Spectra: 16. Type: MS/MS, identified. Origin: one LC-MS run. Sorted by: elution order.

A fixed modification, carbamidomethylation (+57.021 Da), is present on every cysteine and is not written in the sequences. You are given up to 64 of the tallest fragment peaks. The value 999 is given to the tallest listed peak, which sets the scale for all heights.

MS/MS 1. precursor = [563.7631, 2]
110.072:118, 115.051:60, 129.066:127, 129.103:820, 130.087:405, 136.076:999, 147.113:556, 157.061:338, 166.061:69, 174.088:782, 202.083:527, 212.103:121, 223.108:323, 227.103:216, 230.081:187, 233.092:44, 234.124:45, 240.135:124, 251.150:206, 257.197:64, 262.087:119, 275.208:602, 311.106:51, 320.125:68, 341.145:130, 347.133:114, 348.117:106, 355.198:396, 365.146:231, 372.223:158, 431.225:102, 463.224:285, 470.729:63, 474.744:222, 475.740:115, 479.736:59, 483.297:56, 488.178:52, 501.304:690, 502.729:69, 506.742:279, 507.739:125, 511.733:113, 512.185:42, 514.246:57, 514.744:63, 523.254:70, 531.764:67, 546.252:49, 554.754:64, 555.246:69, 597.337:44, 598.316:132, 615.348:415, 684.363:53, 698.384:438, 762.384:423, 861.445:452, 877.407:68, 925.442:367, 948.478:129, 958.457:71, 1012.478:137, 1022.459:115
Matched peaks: y_1 +K 147.113; y_2 +K 275.208; y_4 +PE 501.304; y_5 +N 615.348; y_6 +M(ox) 762.384; y_7 +Y 925.442; y_7^2 463.224; y_8 +S 1012.478; y_8^2 506.742; b_2 +NS 202.083; b_3 +Y 365.146; b_4 +M(ox) 512.185; y_1-H2O 129.103; y_1-NH3 130.087; y_2-H2O 257.197; y_4-H2O 483.297; y_5-H2O 597.337; y_5-NH3 598.316; y_6-CH4SO 698.384; y_7-CH4SO 861.445; y_7-CH4SO^2 431.225; y_8-CH4SO 948.478; y_8-CH4SO^2 474.744; b_3-H2O 347.133; b_3-NH3 348.117; a_2 174.088; prec-CH4SO^2 531.764; prec-H2O^2 554.754; prec-NH3^2 555.246; int NP 212.103; int PE 227.103; int M(ox)N 262.087; int YM(ox) 311.106; int NPE 341.145; int PEK 355.198; int M(ox)NPE 488.178; Y immonium 136.076
Putative IDs: {"NSYM(ox)NPEKK": 0.99}
Intensity explained: 78% | Stretches of unproven order: P6-E7

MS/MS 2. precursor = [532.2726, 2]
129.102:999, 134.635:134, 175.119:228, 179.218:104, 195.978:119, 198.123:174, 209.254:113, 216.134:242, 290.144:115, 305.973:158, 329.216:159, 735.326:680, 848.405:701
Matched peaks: y_1 +R 175.119; y_2 +D 290.144; y_6 735.326; y_7 +L 848.405; b_2 +SK 216.134; b_3 +L 329.216; b_2-H2O 198.123
Putative IDs: {"SKLSQTEDR": 0.99}
Intensity explained: 59% | Stretches of unproven order: S1-K2, S4-E7

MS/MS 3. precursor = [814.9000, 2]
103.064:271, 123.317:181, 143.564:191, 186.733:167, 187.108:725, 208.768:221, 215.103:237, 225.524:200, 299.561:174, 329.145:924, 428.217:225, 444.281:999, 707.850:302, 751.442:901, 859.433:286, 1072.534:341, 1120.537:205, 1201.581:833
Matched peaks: y_7 859.433; y_9 +NV 1072.534; y_10 +E 1201.581; y_12^2 +NV 707.850; b_2 +DV 215.103; b_3 +N 329.145; b_4 +V 428.217; a_2 187.108
Putative IDs: {"DVNVENVNQQRGEK": 0.90}
Intensity explained: 52% | Stretches of unproven order: D1-V2, N6-V7, N8-K14

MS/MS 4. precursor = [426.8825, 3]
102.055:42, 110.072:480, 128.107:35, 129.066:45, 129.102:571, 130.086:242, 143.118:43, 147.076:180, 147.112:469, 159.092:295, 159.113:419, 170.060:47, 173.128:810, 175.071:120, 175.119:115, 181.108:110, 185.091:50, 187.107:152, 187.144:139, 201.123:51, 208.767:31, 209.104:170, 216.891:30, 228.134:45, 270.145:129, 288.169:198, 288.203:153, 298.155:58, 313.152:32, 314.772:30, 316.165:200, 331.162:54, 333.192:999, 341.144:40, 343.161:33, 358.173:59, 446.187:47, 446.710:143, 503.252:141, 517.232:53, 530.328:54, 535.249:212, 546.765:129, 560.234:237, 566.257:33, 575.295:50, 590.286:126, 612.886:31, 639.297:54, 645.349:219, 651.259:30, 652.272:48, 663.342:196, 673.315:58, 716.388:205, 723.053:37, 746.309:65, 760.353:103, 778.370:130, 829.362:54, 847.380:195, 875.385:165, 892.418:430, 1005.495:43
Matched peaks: y_1 +K 147.112; y_2 +W 333.192; y_4 +SD 535.249; y_5 +K 663.342; y_6 +D 778.370; y_7 +N 892.418; y_7^2 446.710; y_8 +I 1005.495; y_8^2 503.252; y_9^2 +S 546.765; y_10^2 +S 590.286; b_2 +VS 187.107; y_1-H2O 129.102; y_1-NH3 130.086; y_2-NH3 316.165; y_4-H2O 517.232; y_6-H2O 760.353; y_7-NH3 875.385; a_2 159.113; int SS-CO 147.076; int SI-CO 173.128; int SS 175.071; int SI 201.123; int IN 228.134; int DKS-H2O 313.152; int DKS 331.162; int IND 343.161; int NDK 358.173; int DKSD 446.187; W immonium 159.092
Putative IDs: {"VSSINDKSDWK": 0.99}
Intensity explained: 67% | Stretches of unproven order: S8-D9

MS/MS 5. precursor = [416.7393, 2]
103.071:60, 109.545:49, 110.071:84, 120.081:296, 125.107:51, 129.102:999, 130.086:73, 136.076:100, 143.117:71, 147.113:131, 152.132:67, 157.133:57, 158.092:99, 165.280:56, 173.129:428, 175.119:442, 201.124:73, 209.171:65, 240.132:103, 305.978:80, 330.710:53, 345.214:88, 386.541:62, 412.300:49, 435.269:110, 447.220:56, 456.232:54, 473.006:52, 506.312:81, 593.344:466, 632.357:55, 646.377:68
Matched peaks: y_1 +R 175.119; y_3 +FI 435.269; y_4 +A 506.312; y_5 +S 593.344; b_2 +(pyro)-QK 240.132; y_1-NH3 158.092; F immonium 120.081
Putative IDs: {"(pyro)-QKSAFIR": 0.95}
Intensity explained: 35% | Stretches of unproven order: Q1-K2, F5-I6

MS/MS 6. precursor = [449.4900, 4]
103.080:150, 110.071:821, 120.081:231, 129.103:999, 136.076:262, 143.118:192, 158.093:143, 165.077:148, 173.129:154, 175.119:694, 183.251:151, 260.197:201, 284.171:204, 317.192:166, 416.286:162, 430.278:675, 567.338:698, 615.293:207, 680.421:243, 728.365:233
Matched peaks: y_1 +R 175.119; y_3 +AA 317.192; y_4 +L 430.278; y_5 +H 567.338; y_5^2 284.171; y_6 +L 680.421; y_1-NH3 158.093; H immonium 110.071
Putative IDs: {"VQDKDNSGATVLHLAAR": 0.90}
Intensity explained: 54% | Stretches of unproven order: V1-V11

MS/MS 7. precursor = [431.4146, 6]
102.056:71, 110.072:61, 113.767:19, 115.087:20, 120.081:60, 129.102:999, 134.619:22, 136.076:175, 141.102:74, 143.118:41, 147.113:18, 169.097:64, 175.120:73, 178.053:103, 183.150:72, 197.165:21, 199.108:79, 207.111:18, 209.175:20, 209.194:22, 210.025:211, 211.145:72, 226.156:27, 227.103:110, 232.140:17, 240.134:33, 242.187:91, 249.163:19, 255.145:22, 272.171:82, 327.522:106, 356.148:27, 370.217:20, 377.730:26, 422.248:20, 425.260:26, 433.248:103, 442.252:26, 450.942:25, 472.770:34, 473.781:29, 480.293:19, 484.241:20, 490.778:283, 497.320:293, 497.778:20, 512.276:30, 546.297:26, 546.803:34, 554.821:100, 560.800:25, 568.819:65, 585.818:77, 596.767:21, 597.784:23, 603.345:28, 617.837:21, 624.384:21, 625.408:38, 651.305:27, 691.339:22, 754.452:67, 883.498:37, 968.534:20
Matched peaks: y_1 +R 175.120; y_2 +P 272.171; y_4 +PK 497.320; y_4^2 249.163; y_5 +K 625.408; y_7 +EE 883.498; y_7^2 442.252; y_8^2 +P 490.778; y_8^3 327.522; b_2 +LK 242.187; b_7 754.452; b_7^2 377.730; b_12^3 422.248; y_2-NH3 255.145; y_4-NH3 480.293; y_7-H2O^2 433.248; y_9-H2O^2 546.297; int EPE 356.148; int PEEK 484.241; E immonium 102.056; y_9-H2O^2 13C 546.803
Putative IDs: {"LKPATDKDGKPLLPEPEEKPKPR": 0.90}
Intensity explained: 33% | Stretches of unproven order: L1-K2, P3-K7, D8-L12, L13-E15, P20-K21

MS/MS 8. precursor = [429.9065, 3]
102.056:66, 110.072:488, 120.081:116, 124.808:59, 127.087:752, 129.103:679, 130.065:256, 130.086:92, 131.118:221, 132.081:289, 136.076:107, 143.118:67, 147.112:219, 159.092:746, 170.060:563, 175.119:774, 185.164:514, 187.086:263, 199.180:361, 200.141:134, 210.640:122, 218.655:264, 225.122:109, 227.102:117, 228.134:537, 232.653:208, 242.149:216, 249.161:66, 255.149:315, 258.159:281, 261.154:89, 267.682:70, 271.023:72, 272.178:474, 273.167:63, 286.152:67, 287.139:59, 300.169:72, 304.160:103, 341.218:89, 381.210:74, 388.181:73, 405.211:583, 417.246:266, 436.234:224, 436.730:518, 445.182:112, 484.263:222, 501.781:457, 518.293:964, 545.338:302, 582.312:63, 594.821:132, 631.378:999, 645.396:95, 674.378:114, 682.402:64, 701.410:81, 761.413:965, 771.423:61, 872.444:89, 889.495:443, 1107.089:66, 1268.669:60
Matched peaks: y_1 +R 175.119; y_2 +E 304.160; y_3 +L 417.246; y_4 +K 545.338; y_5 +E 674.378; y_6 +S 761.413; y_6^2 381.210; y_8^2 +LQ 501.781; y_9^2 +W 594.821; b_2 +VW 286.152; b_7^2 436.234; y_2-NH3 287.139; y_7-NH3 872.444; y_7-NH3^2 436.730; b_8-NH3^2 484.263; a_2 258.159; E immonium 102.056; W immonium 159.092
Putative IDs: {"VWLQSEKLER": 0.99}
Intensity explained: 32% | Stretches of unproven order: L3-Q4

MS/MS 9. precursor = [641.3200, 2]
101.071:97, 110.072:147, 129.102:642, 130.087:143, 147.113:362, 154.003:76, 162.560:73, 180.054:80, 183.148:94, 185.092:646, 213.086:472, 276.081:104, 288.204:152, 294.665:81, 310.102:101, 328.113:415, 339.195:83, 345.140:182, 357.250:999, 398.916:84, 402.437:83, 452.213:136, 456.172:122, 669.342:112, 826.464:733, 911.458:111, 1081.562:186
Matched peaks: y_1 +K 147.113; y_3 +PL 357.250; y_8 826.464; b_2 +DP 213.086; b_3 +D 328.113; b_4 +Q 456.172; y_1-H2O 129.102; y_1-NH3 130.087; b_3-H2O 310.102; a_2 185.092; Q immonium 101.071
Putative IDs: {"DPDQPADSVPLK": 0.90}
Intensity explained: 73% | Stretches of unproven order: D1-P2, P5-V9, P10-L11

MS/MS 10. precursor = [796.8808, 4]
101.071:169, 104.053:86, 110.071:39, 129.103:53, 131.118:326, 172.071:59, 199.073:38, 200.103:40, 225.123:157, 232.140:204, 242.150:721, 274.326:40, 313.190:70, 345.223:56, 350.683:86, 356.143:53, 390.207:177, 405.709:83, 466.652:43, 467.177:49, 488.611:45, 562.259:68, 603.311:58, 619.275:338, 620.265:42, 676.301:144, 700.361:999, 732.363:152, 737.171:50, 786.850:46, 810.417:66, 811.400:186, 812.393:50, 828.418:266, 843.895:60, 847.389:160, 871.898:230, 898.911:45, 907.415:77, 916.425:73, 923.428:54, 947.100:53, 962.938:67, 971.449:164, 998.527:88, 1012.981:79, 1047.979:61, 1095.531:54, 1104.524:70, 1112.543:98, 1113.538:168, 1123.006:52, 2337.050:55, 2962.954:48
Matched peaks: y_2 +GR 232.140; y_3 +I 345.223; y_5 +EE 603.311; y_6 +P 700.361; y_6^2 350.683; y_7 +Q 828.418; y_9 +GI 998.527; b_2 +IQ 242.150; b_16^2 871.898; b_17^2 +A 907.415; b_18^2 +Q 971.449; y_7-H2O 810.417; y_7-NH3 811.400; y_7-H2O^2 405.709; y_10-NH3 1095.531; b_2-NH3 225.123; b_17-NH3^2 898.911; b_18-NH3^2 962.938; int NG 172.071; int AQ 200.103; int PEE 356.143; int SYSE 467.177; Q immonium 101.071; M immonium 104.053; H immonium 110.071
Putative IDs: {"IQLGKDNQHQGSYSEGAQMNGIQPEEIGR": 0.90}
Intensity explained: 60% | Stretches of unproven order: I1-Q2, L3-G16, M19-N20, G21-I22, G28-R29

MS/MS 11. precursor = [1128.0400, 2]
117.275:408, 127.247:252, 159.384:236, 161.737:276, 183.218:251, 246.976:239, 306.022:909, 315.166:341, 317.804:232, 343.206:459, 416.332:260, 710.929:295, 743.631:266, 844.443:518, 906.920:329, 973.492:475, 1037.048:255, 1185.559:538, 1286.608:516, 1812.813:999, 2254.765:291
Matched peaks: y_3 +PAR 343.206; y_7 844.443; y_8 +E 973.492; y_10 +PD 1185.559; y_11 +T 1286.608; y_16^2 906.920; b_4 315.166
Putative IDs: {"AAATQPDAKDTPDEPWAFPAR": 0.90}
Intensity explained: 38% | Stretches of unproven order: A1-T4, P6-D10, P12-D13, P15-F18, P19-R21

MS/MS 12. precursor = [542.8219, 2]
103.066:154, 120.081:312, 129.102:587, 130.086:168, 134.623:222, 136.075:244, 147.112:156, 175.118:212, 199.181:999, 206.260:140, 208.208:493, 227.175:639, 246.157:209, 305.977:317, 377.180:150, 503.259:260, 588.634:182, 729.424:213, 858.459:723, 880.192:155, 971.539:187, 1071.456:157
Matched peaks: y_1 +R 175.118; y_2 +A 246.157; y_4 +QE 503.259; y_6 +LL 729.424; y_7 +E 858.459; y_8 +L 971.539; b_2 +LL 227.175; a_2 199.181
Putative IDs: {"LLELLQEAR": 0.99}
Intensity explained: 50% | Stretches of unproven order: Q6-E7

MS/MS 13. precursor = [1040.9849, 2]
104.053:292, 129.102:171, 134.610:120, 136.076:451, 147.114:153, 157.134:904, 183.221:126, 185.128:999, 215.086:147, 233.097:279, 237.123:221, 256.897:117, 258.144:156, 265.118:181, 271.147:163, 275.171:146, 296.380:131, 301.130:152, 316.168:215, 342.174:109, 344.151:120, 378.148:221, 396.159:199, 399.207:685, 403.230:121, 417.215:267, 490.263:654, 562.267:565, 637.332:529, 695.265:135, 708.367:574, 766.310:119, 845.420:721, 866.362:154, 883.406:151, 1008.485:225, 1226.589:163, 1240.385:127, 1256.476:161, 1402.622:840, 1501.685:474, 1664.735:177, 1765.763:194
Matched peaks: y_1 +K 147.114; y_2 +Q 275.171; y_4 +GA 403.230; y_12 1402.622; y_13 +V 1501.685; y_14 +Y 1664.735; y_15^2 +T 883.406; b_2 +AI 185.128; b_3 +M 316.168; b_4 +T 417.215; y_1-H2O 129.102; y_2-NH3 258.144; b_4-H2O 399.207; b_5-H2O 562.267; a_2 157.134; int MT-H2O 215.086; int MT 233.097; int TY-CO 237.123; int TY 265.118; int YH 301.130; int MTY-H2O 378.148; int MTY 396.159; M immonium 104.053; Y immonium 136.076
Putative IDs: {"AIMTYVSCYYHAFAGAQK": 0.90}
Intensity explained: 64% | Stretches of unproven order: A1-I2, S7-A14, G15-A16

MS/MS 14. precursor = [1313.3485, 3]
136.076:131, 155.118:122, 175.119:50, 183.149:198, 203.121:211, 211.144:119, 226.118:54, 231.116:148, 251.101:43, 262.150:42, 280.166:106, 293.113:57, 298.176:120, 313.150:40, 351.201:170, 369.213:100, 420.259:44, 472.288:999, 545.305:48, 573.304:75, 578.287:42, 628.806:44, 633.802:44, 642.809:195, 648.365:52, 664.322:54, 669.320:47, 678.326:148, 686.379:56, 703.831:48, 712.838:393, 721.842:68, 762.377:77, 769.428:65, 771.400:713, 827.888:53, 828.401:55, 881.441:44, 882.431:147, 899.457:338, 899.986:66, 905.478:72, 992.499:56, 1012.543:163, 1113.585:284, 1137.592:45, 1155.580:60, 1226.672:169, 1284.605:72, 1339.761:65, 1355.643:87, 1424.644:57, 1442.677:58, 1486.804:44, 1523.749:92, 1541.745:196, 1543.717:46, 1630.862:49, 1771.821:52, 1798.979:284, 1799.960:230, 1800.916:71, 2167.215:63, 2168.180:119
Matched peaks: y_1 +R 175.119; y_2 +S 262.150; y_4 +PI 472.288; y_7 +PSD 771.400; y_8 +Q 899.457; y_9 +I 1012.543; y_10 +T 1113.585; y_11 +L 1226.672; y_12 +L 1339.761; y_15 +GSF 1630.862; y_17 +PA 1798.979; y_17^2 899.986; b_2 +VM 231.116; y_8-H2O 881.441; y_8-NH3 882.431; b_15-H2O^2 827.888; a_2 203.121; int PI-CO 183.149; int PI 211.144; int QP 226.118; int SY 251.101; int PIS-H2O 280.166; int YE 293.113; int PIS 298.176; int QPS 313.150; int PISA 369.213; int PPPK 420.259; int PAGSFL 573.304; Y immonium 136.076
Putative IDs: {"VMPPPKLDQESYEASVPISAPAGSFLLTIQPSDPISR": 0.90}
Intensity explained: 61% | Stretches of unproven order: V1-M2, P3-A20, P21-A22, G23-F25, P31-D33, P34-I35

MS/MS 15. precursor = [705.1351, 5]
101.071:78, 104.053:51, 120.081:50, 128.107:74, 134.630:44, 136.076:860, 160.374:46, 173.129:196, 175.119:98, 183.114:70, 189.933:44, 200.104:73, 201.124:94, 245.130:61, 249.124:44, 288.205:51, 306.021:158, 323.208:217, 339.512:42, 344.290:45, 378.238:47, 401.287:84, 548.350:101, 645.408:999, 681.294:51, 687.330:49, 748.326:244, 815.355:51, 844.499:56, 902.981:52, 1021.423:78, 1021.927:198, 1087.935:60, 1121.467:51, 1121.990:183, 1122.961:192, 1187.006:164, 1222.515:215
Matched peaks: y_1 +R 175.119; y_2 +L 288.205; y_3 +L 401.287; y_4 +F 548.350; y_5 +P 645.408; y_5^2 323.208; y_7 +AQ 844.499; b_2 +VT 201.124; b_19^2 1121.467; b_20^2 +M 1187.006; b_21^2 +A 1222.515; b_21^3 815.355; b_2-H2O 183.114; a_2 173.129; int AQ 200.104; int PF 245.130; Q immonium 101.071; M immonium 104.053; F immonium 120.081; Y immonium 136.076
Putative IDs: {"VTMDDFLTAHHEMGHIQYDMAYAAQPFLLR": 0.90}
Intensity explained: 69% | Stretches of unproven order: V1-T2, M3-D19, Y22-A23, A24-Q25

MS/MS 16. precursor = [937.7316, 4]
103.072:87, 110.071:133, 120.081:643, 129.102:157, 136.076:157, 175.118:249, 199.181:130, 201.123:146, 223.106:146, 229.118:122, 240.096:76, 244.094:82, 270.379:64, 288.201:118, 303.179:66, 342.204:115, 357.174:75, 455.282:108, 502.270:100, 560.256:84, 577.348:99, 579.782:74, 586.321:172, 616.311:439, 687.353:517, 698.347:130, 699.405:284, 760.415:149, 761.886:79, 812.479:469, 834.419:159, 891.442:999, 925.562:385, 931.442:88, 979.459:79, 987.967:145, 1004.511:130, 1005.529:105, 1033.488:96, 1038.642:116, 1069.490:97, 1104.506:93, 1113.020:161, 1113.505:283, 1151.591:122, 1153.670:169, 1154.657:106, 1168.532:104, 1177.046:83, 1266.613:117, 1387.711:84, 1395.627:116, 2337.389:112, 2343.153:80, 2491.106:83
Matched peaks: y_1 +R 175.118; y_2 +Q 303.179; y_4 +AQ 502.270; y_5 +N 616.311; y_6 +A 687.353; y_7 +F 834.419; y_8 +G 891.442; y_9 +I 1004.511; y_10 +F 1151.591; y_11 +D 1266.613; y_12^2 +E 698.347; y_16^2 931.442; y_17^2 +I 987.967; y_18^2 +Y 1069.490; y_19^2 +S 1113.020; y_20^2 +Q 1177.046; y_25^3 979.459; b_5 586.321; b_6 +L 699.405; b_7 +L 812.479; b_8 +L 925.562; b_9 +I 1038.642; b_10 +D 1153.670; b_10^2 577.348; y_19-NH3^2 1104.506; y_20-NH3^2 1168.532; int ID-CO 201.123; int ID 229.118; int DQ 244.094; int LID 342.204; int DQI 357.174; int LLID 455.282; H immonium 110.071; F immonium 120.081; Y immonium 136.076
Putative IDs: {"TKDQILLLIDIEQSYINTNHEDFIGFANAQQR": 0.98}
Intensity explained: 76% | Stretches of unproven order: T1-I5, I11-E12, N17-H20, A29-Q30

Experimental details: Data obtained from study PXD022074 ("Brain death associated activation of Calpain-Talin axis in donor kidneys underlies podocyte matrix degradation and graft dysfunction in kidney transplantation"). The sample was obtained from Homo sapiens. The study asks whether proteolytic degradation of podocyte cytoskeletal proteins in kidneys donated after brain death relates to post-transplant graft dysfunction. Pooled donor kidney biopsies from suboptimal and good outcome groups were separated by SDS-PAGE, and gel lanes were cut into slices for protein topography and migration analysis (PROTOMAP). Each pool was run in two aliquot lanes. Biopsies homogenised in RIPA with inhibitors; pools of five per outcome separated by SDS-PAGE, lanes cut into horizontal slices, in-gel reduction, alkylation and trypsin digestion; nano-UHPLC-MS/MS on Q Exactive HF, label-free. Sample details: run type: fraction series; material: kidney cortex biopsy, pooled; fraction: gel slice 07. Digested with trypsin. The instrument in this experiment was Q Exactive HF.